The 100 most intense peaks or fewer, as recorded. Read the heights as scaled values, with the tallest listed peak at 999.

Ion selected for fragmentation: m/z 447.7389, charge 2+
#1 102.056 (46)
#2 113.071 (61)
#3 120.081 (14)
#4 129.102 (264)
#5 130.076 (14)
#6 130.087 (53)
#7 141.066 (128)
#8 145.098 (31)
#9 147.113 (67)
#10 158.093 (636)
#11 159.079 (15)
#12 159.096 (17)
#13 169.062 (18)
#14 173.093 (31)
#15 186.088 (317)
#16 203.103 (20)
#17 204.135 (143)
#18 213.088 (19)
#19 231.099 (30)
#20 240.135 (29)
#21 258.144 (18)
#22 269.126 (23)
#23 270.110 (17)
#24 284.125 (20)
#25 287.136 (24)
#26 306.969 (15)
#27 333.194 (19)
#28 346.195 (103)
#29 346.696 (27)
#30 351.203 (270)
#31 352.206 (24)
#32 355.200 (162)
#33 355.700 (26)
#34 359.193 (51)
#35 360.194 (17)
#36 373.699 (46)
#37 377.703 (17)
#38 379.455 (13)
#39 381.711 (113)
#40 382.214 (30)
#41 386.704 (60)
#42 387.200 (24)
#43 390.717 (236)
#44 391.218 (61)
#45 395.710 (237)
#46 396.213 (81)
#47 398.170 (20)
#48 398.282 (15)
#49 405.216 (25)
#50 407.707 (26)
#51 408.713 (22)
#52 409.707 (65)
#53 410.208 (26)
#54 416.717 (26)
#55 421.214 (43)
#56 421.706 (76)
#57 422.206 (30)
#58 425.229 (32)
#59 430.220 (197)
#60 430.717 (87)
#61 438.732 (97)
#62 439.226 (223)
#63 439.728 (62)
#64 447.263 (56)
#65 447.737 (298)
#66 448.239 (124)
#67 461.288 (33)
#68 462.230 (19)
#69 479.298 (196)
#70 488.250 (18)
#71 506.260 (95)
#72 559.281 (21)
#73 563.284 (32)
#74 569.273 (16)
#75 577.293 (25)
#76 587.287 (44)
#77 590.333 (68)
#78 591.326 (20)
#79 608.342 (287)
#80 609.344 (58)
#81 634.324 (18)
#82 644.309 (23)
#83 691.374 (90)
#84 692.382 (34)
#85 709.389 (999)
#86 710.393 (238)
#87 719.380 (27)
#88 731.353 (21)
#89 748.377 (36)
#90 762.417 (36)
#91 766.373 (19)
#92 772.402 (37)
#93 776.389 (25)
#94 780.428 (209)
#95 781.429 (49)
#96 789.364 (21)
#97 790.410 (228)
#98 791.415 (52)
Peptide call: NATEKFGK (near certain)
Share of listed intensity explained: 74%
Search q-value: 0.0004
Protein match: Probable transcription termination protein NusA (nusA, Q6LXI5)
Neutral mass: 893.463 Da
Order not fixed by the main ion series: none
Peak labels:
ion	m/z
y(1)	147.113
y(2)	204.135
y(3)	351.203
y(4)	479.298
y(5)	608.342
y(6)	709.389
y(6)^2+	355.200
y(7)	780.428
y(7)^2+	390.717
b(2)	186.088
b(3)	287.136
y(1)-H2O	129.102
y(1)-NH3	130.087
y(3)-H2O	333.194
y(4)-H2O	461.288
y(5)-H2O	590.333
y(6)-H2O	691.374
y(6)-H2O^2+	346.195
y(7)-H2O	762.417
y(7)-H2O^2+	381.711
b(2)-NH3	169.062
b(3)-H2O	269.126
b(3)-NH3	270.110
b(4)-H2O	398.170
a(2)	158.093
precursor-H2O^2+	438.732
precursor-NH3^2+	439.226
precursor^2+	447.737
int. AT-CO	145.098
int. AT	173.093
int. TE-CO	203.103
int. TE-H2O	213.088
int. TE	231.099
int. EK-H2O	240.135
int. EK	258.144
int. TEK	359.193
int. EKF	405.216
int. TEKF	506.260
imm(E)	102.056
imm(F)	120.081
a(2) iso1	159.096
y(6)-H2O^2+ iso1	346.696
y(3) iso1	352.206
y(6)^2+ iso1	355.700
int. TEK iso1	360.194
y(7)-H2O^2+ iso1	382.214
y(7)^2+ iso1	391.218
precursor-NH3^2+ iso1	439.728
precursor^2+ iso1	448.239
y(5) iso1	609.344
y(6)-H2O iso1	692.382
y(6) iso1	710.393
y(7) iso1	781.429

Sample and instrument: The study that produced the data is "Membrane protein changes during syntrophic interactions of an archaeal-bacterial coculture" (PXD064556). Species in the dataset: Nitratidesulfovibrio vulgaris str. Hildenborough and Methanococcus maripaludis S2. Recorded for this sample: treatment: monoculture; material: whole cells; medium: CCMA medium, anaerobic, 37 °C; time: stationary phase. Peptides were produced with trypsin as the protease. The spectra come from Orbitrap Exploris 480, and fragmentation was by HCD.